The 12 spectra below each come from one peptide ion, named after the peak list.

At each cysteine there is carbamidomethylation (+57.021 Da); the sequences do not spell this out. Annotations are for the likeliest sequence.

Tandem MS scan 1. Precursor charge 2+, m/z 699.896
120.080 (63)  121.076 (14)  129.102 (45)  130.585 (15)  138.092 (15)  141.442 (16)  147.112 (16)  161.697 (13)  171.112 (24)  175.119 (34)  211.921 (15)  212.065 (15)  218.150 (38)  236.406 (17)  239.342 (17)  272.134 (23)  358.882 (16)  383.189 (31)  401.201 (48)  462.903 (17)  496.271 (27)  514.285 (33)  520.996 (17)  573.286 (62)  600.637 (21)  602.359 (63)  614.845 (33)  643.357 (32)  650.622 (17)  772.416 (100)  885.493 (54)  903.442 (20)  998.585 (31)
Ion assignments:
| m/z | ion |
|---|---|
| 147.112 | y(1) |
| 218.150 | y(2) |
| 573.286 | y(5) |
| 772.416 | y(7) |
| 885.493 | y(8) |
| 998.585 | y(9) |
| 614.845 | y(11)^2+ |
| 643.357 | y(12)^2+ |
| 171.112 | b(2) |
| 401.201 | b(4) |
| 514.285 | b(5) |
| 129.102 | y(1)-H2O |
| 383.189 | b(4)-H2O |
| 496.271 | b(5)-H2O |
Sequence: IGTELLAKPEEAK
How sure: confident, 99%
Calculated mass: 1397.7766 Da; Intensity explained: 57%; Bond coverage: 8 of 12

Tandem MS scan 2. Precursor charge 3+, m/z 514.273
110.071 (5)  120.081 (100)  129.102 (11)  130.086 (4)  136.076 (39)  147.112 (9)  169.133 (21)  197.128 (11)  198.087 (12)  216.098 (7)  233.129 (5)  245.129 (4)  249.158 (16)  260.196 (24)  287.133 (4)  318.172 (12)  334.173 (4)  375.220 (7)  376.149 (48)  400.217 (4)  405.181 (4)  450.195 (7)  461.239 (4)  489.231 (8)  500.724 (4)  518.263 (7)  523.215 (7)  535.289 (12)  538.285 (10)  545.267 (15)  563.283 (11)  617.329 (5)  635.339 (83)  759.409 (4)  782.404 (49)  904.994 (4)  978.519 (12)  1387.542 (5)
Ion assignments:
| m/z | ion |
|---|---|
| 147.112 | y(1) |
| 260.196 | y(2) |
| 375.220 | y(3) |
| 538.285 | y(4) |
| 635.339 | y(5) |
| 318.172 | y(5)^2+ |
| 782.404 | y(6) |
| 978.519 | y(8) |
| 334.173 | b(3) |
| 563.283 | b(6) |
| 759.409 | b(8) |
| 129.102 | y(1)-H2O |
| 130.086 | y(1)-NH3 |
| 617.329 | y(5)-H2O |
| 545.267 | b(6)-H2O |
| 249.158 | a(2) |
| 535.289 | a(6) |
| 169.133 | internal PV-CO |
| 197.128 | internal PV |
| 198.087 | internal GSA-H2O |
| 216.098 | internal GSA |
| 245.129 | internal FP |
| 287.133 | internal GSAA |
| 376.149 | internal PYD |
| 489.231 | internal PYDL |
| 523.215 | internal FPYD |
| 120.081 | imm(F) |
| 136.076 | imm(Y) |
Sequence: LYGSAAPVFPYDLK
How sure: confident, 99%
Calculated mass: 1539.7973 Da; Intensity explained: 92%; Bond coverage: 8 of 13

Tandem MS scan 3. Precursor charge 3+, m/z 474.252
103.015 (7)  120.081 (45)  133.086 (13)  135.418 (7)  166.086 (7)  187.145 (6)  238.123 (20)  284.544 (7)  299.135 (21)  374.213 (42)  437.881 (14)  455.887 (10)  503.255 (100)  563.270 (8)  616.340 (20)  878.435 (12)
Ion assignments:
| m/z | ion |
|---|---|
| 374.213 | y(3) |
| 503.255 | y(4) |
| 616.340 | y(5) |
| 878.435 | y(7) |
| 299.135 | b(4)-H2O |
| 120.081 | imm(F) |
Sequence: GGTTIIDFLEAQR
How sure: probable, 90%
Calculated mass: 1419.7358 Da; Intensity explained: 71%; Bond coverage: 4 of 12

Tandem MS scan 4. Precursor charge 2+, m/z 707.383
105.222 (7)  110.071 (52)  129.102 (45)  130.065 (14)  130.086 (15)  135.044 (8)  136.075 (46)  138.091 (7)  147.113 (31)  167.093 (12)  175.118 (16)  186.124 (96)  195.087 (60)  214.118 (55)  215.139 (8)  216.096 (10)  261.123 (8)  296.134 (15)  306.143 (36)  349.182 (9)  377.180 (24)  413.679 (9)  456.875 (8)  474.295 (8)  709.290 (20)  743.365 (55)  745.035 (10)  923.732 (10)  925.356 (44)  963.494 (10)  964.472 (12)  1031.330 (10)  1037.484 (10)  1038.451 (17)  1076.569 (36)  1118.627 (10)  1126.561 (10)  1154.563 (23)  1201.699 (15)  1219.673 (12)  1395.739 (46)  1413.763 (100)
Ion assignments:
| m/z | ion |
|---|---|
| 147.113 | y(1) |
| 474.295 | y(4) |
| 1118.627 | y(10) |
| 1219.673 | y(11) |
| 195.087 | b(2) |
| 296.134 | b(3) |
| 1154.563 | b(11) |
| 129.102 | y(1)-H2O |
| 130.086 | y(1)-NH3 |
| 1037.484 | b(10)-H2O |
| 167.093 | a(2) |
| 1413.763 | prec |
| 110.071 | imm(H) |
Sequence: HGTITTISEDVLK
How sure: probable, 90%
Calculated mass: 1412.7511 Da; Intensity explained: 38%; Bond coverage: 5 of 12

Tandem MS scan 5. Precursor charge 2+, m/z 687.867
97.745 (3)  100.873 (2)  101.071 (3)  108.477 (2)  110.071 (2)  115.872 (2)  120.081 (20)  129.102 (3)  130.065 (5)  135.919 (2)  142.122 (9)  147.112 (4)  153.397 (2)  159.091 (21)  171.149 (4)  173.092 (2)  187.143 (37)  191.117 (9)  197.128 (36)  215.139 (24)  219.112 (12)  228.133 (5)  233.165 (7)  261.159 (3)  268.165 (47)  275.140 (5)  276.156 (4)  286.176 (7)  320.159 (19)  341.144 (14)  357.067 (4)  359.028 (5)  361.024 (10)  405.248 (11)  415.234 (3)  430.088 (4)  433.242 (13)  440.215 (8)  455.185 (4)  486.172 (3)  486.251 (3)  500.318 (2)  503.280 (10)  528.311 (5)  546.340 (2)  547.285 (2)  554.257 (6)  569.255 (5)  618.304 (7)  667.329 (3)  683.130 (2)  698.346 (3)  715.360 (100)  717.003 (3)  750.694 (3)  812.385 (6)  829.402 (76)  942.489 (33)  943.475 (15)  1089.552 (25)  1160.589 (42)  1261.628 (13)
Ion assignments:
| m/z | ion |
|---|---|
| 147.112 | y(1) |
| 276.156 | y(2) |
| 503.280 | y(4) |
| 618.304 | y(5) |
| 715.360 | y(6) |
| 829.402 | y(7) |
| 942.489 | y(8) |
| 1089.552 | y(9) |
| 1160.589 | y(10) |
| 1261.628 | y(11) |
| 215.139 | b(2) |
| 286.176 | b(3) |
| 433.242 | b(4) |
| 129.102 | y(1)-H2O |
| 486.251 | y(4)-NH3 |
| 812.385 | y(7)-NH3 |
| 197.128 | b(2)-H2O |
| 268.165 | b(3)-H2O |
| 415.234 | b(4)-H2O |
| 528.311 | b(5)-H2O |
| 187.143 | a(2) |
| 405.248 | a(4) |
| 173.092 | internal TA |
| 191.117 | internal AF-CO |
| 219.112 | internal AF |
| 228.133 | internal LN |
| 233.165 | internal FL-CO |
| 261.159 | internal FL |
| 320.159 | internal TAF |
| 341.144 | internal PDQ |
| 440.215 | internal LNPD |
| 455.185 | internal NPDQ |
| 569.255 | internal PDQVE |
| 101.071 | imm(Q) |
| 120.081 | imm(F) |
Sequence: ITAFLNPDQVEK
How sure: confident, 99%
Calculated mass: 1373.7191 Da; Intensity explained: 83%; Bond coverage: 10 of 11

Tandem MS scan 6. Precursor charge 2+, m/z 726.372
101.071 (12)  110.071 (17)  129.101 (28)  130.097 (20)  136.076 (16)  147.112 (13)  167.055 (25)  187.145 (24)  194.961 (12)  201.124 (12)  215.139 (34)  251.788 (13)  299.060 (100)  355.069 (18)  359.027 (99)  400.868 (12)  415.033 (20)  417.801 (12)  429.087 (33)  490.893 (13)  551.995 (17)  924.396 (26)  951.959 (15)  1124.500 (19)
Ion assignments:
| m/z | ion |
|---|---|
| 147.112 | y(1) |
| 924.396 | y(9) |
| 1124.500 | y(11) |
| 215.139 | b(2) |
| 129.101 | y(1)-H2O |
| 187.145 | a(2) |
| 101.071 | imm(Q) |
Sequence: LTLTVAQDGSGDFK
How sure: probable, 90%
Calculated mass: 1450.7304 Da; Intensity explained: 26%; Bond coverage: 4 of 13

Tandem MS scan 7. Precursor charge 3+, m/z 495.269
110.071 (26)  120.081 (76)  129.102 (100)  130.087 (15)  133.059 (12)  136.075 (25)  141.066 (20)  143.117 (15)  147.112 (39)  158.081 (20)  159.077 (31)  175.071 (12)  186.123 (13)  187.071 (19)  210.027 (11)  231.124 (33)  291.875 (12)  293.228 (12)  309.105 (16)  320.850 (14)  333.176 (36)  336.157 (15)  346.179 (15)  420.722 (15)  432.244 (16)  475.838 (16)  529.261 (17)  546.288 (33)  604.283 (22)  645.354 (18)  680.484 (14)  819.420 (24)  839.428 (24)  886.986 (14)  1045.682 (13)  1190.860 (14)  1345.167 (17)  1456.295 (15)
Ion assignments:
| m/z | ion |
|---|---|
| 147.112 | y(1) |
| 333.176 | y(3) |
| 432.244 | y(4) |
| 546.288 | y(5) |
| 645.354 | y(6) |
| 129.102 | y(1)-H2O |
| 130.087 | y(1)-NH3 |
| 529.261 | y(5)-NH3 |
| 110.071 | imm(H) |
| 120.081 | imm(F) |
Sequence: IKHPSEFVNVGEK
How sure: probable, 90%
Calculated mass: 1482.7831 Da; Intensity explained: 44%; Bond coverage: 5 of 12

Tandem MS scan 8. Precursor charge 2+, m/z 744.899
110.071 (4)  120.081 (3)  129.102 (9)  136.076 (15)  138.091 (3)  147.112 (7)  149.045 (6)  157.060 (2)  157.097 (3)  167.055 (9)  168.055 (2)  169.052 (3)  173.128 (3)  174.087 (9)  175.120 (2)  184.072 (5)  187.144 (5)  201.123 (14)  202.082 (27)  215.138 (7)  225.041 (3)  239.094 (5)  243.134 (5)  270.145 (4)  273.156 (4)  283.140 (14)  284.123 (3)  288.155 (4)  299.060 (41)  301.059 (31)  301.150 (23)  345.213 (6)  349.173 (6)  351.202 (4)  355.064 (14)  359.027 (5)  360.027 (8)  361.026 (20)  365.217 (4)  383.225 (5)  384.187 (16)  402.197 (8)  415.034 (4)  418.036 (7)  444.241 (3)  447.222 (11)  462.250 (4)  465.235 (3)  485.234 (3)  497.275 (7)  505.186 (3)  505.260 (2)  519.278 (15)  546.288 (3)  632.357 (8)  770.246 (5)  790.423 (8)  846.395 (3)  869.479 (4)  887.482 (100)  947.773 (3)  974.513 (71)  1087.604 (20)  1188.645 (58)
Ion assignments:
| m/z | ion |
|---|---|
| 147.112 | y(1) |
| 349.173 | y(3) |
| 462.250 | y(4) |
| 519.278 | y(5) |
| 632.357 | y(6) |
| 790.423 | y(8) |
| 887.482 | y(9) |
| 444.241 | y(9)^2+ |
| 974.513 | y(10) |
| 1087.604 | y(11) |
| 1188.645 | y(12) |
| 202.082 | b(2) |
| 301.150 | b(3) |
| 402.197 | b(4) |
| 129.102 | y(1)-H2O |
| 869.479 | y(9)-H2O |
| 184.072 | b(2)-H2O |
| 283.140 | b(3)-H2O |
| 284.123 | b(3)-NH3 |
| 384.187 | b(4)-H2O |
| 497.275 | b(5)-H2O |
| 174.087 | a(2) |
| 273.156 | a(3) |
| 173.128 | internal VT-CO |
| 187.144 | internal TL-CO |
| 201.123 | internal VT |
| 215.138 | internal TL |
| 270.145 | internal SVT-H2O |
| 288.155 | internal SVT |
Sequence: NSVTLSPGTLGLSDK
How sure: confident, 99%
Calculated mass: 1487.7831 Da; Intensity explained: 65%; Bond coverage: 11 of 14

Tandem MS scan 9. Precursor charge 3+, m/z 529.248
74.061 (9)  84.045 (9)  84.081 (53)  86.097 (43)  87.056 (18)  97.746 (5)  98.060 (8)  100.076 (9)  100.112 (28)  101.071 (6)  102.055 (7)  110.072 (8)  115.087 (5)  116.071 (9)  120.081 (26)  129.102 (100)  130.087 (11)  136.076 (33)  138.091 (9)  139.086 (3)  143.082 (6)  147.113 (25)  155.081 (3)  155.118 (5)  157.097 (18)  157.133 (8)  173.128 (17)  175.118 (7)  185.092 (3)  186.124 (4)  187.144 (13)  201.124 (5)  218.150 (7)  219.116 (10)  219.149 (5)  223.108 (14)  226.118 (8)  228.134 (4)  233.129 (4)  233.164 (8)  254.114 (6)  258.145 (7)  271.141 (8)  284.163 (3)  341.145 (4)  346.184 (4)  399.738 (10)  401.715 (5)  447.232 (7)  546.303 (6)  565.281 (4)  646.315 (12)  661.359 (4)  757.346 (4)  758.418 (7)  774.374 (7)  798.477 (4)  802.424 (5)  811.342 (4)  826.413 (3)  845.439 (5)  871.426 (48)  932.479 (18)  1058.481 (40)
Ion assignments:
| m/z | ion |
|---|---|
| 175.118 | y(1) |
| 346.184 | y(4) |
| 447.232 | y(5) |
| 546.303 | y(6) |
| 201.124 | b(2) |
| 811.342 | b(7) |
| 74.061 | a(1) |
| 173.128 | a(2) |
| 84.045 | imm(Q-NH3) |
| 101.071 | imm(Q) |
| 136.076 | imm(Y) |
Sequence: TVQDYM[Oxidation]GTQVTGGGR
How sure: probable, 90%
Calculated mass: 1584.7202 Da; Intensity explained: 14%; Bond coverage: 6 of 14

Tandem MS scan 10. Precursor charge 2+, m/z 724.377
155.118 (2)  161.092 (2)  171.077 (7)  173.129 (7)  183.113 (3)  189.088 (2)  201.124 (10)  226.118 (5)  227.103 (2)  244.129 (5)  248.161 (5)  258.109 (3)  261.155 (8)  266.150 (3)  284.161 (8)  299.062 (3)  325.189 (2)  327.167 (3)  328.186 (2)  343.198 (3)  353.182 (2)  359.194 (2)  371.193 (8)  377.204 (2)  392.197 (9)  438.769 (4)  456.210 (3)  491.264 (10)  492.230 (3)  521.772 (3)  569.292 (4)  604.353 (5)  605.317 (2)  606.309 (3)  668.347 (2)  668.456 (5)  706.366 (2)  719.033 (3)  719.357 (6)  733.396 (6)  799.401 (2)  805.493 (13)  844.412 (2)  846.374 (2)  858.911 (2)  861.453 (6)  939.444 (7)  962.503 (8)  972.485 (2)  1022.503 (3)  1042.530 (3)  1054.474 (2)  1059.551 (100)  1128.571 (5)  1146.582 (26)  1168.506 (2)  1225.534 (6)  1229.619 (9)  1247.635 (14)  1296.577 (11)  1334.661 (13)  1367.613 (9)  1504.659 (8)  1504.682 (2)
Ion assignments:
| m/z | ion |
|---|---|
| 261.155 | y(2) |
| 392.197 | y(3) |
| 491.264 | y(4) |
| 604.353 | y(5) |
| 733.396 | y(6) |
| 861.453 | y(7) |
| 962.503 | y(8) |
| 1059.551 | y(9) |
| 1146.582 | y(10) |
| 1247.635 | y(11) |
| 1334.661 | y(12) |
| 201.124 | b(2) |
| 844.412 | b(8) |
| 244.129 | y(2)-NH3 |
| 1042.530 | y(9)-NH3 |
| 521.772 | y(9)-NH3^2+ |
| 1128.571 | y(10)-H2O |
| 1229.619 | y(11)-H2O |
| 183.113 | b(2)-H2O |
| 284.161 | b(3)-H2O |
| 371.193 | b(4)-H2O |
| 569.292 | b(6)-H2O |
| 173.129 | a(2) |
| 161.092 | internal ST-CO |
| 171.077 | internal ST-H2O |
| 189.088 | internal ST |
| 258.109 | internal QE |
| 327.167 | internal PTQ |
| 456.210 | internal PTQE |
Sequence: ISTSPTQEIVMNK
How sure: confident, 99%
Calculated mass: 1446.7388 Da; Intensity explained: 68%; Bond coverage: 11 of 12

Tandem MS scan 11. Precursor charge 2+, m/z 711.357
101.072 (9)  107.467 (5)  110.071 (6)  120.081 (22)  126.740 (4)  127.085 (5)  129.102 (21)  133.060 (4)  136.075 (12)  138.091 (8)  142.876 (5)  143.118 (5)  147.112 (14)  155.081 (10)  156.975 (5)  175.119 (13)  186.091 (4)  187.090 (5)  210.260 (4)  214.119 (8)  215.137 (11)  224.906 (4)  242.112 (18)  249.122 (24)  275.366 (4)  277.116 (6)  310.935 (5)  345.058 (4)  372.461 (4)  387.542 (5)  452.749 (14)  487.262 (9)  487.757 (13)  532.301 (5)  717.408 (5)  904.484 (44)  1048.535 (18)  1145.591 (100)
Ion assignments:
| m/z | ion |
|---|---|
| 147.112 | y(1) |
| 532.301 | y(5) |
| 904.484 | y(8) |
| 452.749 | y(8)^2+ |
| 1048.535 | y(10) |
| 1145.591 | y(11) |
| 277.116 | b(2) |
| 129.102 | y(1)-H2O |
| 487.262 | y(9)-H2O^2+ |
| 487.757 | y(9)-NH3^2+ |
| 249.122 | a(2) |
| 127.085 | internal PG-CO |
| 155.081 | internal PG |
| 242.112 | internal PGS |
| 101.072 | imm(Q) |
| 120.081 | imm(F) |
Sequence: FEPGSPQFNSALK
How sure: probable, 90%
Calculated mass: 1420.6987 Da; Intensity explained: 72%; Bond coverage: 5 of 12

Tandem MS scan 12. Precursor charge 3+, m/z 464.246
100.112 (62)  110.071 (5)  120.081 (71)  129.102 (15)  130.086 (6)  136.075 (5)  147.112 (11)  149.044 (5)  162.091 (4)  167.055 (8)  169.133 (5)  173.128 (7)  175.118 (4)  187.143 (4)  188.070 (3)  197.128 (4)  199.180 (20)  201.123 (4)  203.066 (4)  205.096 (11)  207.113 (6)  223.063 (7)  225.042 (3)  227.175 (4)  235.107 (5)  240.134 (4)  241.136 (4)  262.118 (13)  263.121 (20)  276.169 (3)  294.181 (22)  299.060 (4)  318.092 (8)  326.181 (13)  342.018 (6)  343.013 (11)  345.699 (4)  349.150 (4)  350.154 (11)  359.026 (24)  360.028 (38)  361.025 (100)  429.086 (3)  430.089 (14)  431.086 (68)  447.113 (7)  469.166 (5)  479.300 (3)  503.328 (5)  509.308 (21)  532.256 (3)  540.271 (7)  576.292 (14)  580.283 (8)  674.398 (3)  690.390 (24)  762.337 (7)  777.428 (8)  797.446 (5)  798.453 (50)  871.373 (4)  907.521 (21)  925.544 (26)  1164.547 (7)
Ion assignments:
| m/z | ion |
|---|---|
| 147.112 | y(1) |
| 294.181 | y(2) |
| 762.337 | y(6) |
| 532.256 | y(9)^2+ |
| 1164.547 | y(10) |
| 227.175 | b(2) |
| 129.102 | y(1)-H2O |
| 130.086 | y(1)-NH3 |
| 276.169 | y(2)-H2O |
| 540.271 | b(10)-H2O^2+ |
| 199.180 | a(2) |
| 110.071 | imm(H) |
| 120.081 | imm(F) |
Sequence: LLTSTLHDTDFK
How sure: probable, 90%
Calculated mass: 1389.7140 Da; Intensity explained: 21%; Bond coverage: 5 of 11

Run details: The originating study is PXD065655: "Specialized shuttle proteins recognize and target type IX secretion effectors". The biological source of the sample is Flavobacterium johnsoniae. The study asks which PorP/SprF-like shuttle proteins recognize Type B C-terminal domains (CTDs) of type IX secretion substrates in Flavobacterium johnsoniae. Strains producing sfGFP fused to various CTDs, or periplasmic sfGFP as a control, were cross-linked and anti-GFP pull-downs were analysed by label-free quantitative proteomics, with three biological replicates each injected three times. Protease for the digest: trypsin. Tandem mass spectra were obtained on Q Exactive Plus. Fragment m/z values are singly charged equivalents where a charge could be assigned, and as recorded otherwise.